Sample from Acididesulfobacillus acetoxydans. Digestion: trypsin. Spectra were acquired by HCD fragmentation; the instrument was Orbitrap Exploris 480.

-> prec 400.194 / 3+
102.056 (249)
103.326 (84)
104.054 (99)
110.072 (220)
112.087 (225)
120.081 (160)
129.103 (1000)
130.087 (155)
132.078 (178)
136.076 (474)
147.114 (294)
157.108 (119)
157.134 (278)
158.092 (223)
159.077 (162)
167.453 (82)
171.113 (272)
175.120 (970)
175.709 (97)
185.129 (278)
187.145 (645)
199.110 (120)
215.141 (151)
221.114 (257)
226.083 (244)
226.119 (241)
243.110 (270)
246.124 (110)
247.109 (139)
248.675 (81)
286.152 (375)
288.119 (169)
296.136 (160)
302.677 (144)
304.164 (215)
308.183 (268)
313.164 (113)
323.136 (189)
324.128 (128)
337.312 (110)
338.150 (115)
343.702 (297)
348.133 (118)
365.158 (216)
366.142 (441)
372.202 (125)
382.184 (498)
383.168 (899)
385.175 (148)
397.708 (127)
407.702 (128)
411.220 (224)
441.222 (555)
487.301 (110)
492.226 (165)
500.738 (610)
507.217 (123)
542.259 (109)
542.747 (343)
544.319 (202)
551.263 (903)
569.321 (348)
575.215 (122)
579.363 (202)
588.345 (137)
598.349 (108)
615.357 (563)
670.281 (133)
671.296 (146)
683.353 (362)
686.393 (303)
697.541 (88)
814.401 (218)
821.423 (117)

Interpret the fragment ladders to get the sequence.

The precursor at m/z 400.194 with charge 3+ has a neutral mass of 1197.560 Da.

The y ions, taken from the C-terminus, build up from water plus a proton (19.018):
y1 175.120: +156.102 = R
y2 304.164: +129.044 = E
y3 441.222: +137.058 = H
y4 569.321: +128.099 = K
y5 683.353: +114.032 = N
y6 814.401: +131.048 = M
From the final y ion to the whole peptide (MH+): 384.17 = residues not identified by this step

b series, read from the N-terminus, starting from a proton (1.007):
b2 199.110: +198.103 = perhaps P + T (order unknown)
b(n) 385.175: +186.065 = perhaps W, or A + D, or E + G (order unknown)

That gives [198.103][186.065]MNKHER; these steps do not settle the rest.

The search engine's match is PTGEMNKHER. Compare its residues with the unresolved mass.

198.103: PT, 198.100 by calculation
186.065: GE, 186.064 by calculation
The peptide's calculated mass is 1197.556 Da.

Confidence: 0.99
Assignments: immonium E 102.06 | immonium M 104.05 | immonium H 110.07 | immonium R-NH3 112.09 | y1-H2O 157.11 | y1-NH3 158.09 | a2 171.11 | y1 175.12 | b2 199.11 | y3(2+) 221.11 | y2-H2O 286.15 | int. TGE 288.12 | y2 304.16 | b4 385.18 | y6(2+) 407.70 | y3 441.22 | y8-NH3(2+) 492.23 | y8(2+) 500.74 | y9-H2O(2+) 542.26 | y9-NH3(2+) 542.75 | y9(2+) 551.26 | y4 569.32 | y5 683.35 | y6 814.40